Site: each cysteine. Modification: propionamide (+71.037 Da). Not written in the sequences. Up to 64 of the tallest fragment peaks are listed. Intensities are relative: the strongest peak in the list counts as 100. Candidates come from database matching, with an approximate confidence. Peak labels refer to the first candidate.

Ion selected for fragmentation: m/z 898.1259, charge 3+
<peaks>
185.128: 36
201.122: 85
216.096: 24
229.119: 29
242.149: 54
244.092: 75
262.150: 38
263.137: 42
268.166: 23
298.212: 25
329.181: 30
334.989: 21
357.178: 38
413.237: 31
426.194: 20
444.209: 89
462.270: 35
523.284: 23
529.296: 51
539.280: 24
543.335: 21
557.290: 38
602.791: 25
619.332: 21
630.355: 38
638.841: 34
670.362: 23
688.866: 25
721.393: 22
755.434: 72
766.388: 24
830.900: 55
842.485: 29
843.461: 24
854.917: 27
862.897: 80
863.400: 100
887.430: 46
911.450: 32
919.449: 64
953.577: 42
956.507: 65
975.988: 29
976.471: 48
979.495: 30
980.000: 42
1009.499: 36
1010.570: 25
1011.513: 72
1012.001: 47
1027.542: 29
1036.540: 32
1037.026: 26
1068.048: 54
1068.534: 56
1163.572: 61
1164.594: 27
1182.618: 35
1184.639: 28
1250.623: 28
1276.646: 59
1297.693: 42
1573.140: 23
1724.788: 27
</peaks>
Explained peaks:
262.150  y2 +SR
462.270  y4 +TV
1163.572  y10
638.841  y11^2+ +L
1724.788  y15
862.897  y15^2+
919.449  y16^2+ +L
975.988  y17^2+ +I
1011.513  y18^2+ +A
1068.048  y19^2+ +I
201.122  b2 +SL
329.181  b3 +Q
444.209  b4 +D
557.290  b5 +I
830.900  y15-64^2+
426.194  b4-18
539.280  b5-18
1250.623  b23-17^2+
529.296  a5
298.212  internal-IIA
357.178  internal-LQD
413.237  internal-DIIA
863.400  y15^2+ 13C
Shortlist: {"SLQDIIAILGM[Oxidation]DELSEEDKLTVSR isolated at M+1": "35%"}
Precursor neutral mass: 2691.356 Da (M+1 peak)

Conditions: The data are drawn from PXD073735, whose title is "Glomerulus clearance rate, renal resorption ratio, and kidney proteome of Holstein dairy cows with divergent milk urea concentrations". Origin (species): Bos taurus. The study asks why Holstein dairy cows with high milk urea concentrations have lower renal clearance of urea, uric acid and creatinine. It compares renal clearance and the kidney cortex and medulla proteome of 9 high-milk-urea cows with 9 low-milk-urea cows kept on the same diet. Recorded for this sample: strain: German Holstein; material: kidney cortex and medulla; medium: total mixed ration, 15% crude protein. Proteins were proteolysed with trypsin. Mass spectrometer used: Q Exactive HF.